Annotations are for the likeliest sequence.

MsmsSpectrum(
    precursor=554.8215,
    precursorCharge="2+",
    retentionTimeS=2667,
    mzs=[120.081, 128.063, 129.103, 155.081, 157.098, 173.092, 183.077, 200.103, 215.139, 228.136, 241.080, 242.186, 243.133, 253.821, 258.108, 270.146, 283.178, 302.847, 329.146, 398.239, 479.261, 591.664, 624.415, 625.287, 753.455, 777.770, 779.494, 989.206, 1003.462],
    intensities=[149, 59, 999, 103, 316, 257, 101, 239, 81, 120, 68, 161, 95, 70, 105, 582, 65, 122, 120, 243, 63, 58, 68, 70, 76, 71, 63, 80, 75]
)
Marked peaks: 129.103 (a2), 155.081 (y2-H2O), 157.098 (b2), 173.092 (y2), 200.103 (internal-AQ), 215.139 (internal-EI-CO), 228.136 (b3), 242.186 (internal-LK), 243.133 (internal-EI), 258.108 (internal-QE), 270.146 (y3), 283.178 (internal-KPG), 329.146 (internal-AQE), 398.239 (y4), 624.415 (y6), 753.455 (y7)
Potential peptides:
1) GVAQEILKPGP, high
Formula: C50H85N13O15 | Monoisotopic mass: 1107.6288 Da | Share of listed intensity explained: 78% | Backbone bonds with an ion: 7 of 10 | Precursor neutral mass: 1107.628 Da | Specificity: one end was not made by the enzyme

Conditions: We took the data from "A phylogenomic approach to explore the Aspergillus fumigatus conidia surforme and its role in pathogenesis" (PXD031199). The sample: material: conidial surface peptides (trypsin shaving); medium: potato dextrose agar. Protein digestion was performed with trypsin. Measured on Q Exactive HF.